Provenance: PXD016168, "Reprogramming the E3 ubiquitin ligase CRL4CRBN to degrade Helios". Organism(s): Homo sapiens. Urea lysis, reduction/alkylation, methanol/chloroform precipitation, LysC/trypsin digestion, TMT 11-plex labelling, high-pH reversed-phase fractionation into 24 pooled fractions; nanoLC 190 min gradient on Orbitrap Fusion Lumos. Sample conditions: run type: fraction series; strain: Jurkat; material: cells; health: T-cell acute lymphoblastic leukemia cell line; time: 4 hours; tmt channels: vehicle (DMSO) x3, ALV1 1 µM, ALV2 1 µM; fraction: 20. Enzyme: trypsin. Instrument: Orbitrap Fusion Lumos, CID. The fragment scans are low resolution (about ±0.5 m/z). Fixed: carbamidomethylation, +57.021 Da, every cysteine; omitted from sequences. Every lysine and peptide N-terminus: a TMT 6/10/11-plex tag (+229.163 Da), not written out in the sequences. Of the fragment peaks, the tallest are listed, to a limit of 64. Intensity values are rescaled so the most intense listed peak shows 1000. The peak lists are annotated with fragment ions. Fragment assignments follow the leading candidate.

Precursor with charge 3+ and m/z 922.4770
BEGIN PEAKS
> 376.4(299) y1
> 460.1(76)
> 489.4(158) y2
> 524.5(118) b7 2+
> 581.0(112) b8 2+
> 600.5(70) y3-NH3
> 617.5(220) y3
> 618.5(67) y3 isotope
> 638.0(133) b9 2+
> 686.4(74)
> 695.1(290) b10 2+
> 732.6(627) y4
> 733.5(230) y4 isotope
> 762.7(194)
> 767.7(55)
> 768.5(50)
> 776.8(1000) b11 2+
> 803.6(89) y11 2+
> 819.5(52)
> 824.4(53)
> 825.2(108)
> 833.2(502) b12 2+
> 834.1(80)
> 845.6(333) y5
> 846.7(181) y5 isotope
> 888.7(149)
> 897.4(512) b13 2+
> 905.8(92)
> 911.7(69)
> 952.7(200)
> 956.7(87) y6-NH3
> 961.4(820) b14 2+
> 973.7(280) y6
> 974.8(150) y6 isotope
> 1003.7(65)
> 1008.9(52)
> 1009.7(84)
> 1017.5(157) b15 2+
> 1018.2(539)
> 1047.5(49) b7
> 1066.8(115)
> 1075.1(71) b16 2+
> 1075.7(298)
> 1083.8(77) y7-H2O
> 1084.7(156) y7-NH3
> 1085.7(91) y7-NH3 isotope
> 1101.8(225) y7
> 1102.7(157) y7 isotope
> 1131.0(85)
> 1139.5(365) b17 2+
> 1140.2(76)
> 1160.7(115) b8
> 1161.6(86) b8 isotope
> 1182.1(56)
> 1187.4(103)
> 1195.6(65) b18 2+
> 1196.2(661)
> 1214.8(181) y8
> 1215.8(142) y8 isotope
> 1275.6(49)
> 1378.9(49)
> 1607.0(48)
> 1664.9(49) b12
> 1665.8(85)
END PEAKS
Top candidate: DFSSHDEINNYLQQIDQLK 0.99
Formula: C116[13C]8H191N29[15N]2O40
Theoretical neutral mass: 2764.4074 Da
Explained intensity: 70%
Bond coverage: 12 of 18
Source protein: Golgin subfamily B member 1 (GOLGB1, Q14789)
Protein positions: 1828-1846
Species: Homo sapiens
Observed mass: 2764.409 Da